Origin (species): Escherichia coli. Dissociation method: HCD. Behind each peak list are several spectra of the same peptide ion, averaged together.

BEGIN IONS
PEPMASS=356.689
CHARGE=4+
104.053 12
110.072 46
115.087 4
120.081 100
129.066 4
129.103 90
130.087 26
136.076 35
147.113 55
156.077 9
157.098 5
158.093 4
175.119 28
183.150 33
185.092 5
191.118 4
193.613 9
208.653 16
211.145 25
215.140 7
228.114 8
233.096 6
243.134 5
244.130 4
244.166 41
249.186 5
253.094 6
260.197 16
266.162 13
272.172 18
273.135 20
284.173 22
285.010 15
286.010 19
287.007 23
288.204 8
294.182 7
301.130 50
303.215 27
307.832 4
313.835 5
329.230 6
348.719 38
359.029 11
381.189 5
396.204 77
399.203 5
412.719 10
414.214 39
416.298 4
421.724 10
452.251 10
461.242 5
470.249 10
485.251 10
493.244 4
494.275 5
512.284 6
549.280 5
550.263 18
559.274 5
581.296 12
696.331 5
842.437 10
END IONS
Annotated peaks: 110.072 [imm(H)], 129.103 [y1-H2O], 130.087 [y1-NH3], 136.076 [imm(Y)], 147.113 [y1], 266.162 [y2-H2O], 273.135 [a2], 284.173 [y2], 301.130 [b2], 313.835 [y8+++], 381.189 [y3-H2O], 396.204 [b3-H2O], 399.203 [y3], 412.719 [y7-H2O++], 414.214 [b3], 421.724 [y7++], 461.242 [y8-H2O++], 470.249 [y8++], 485.251 [b4], 494.275 [y4-H2O], 512.284 [y4], 842.437 [y7]
Possible peptides:
1. HYLAPSDKLDHK: almost certain
Calculated mass: 1422.7256 Da
Bond coverage: 8 of 11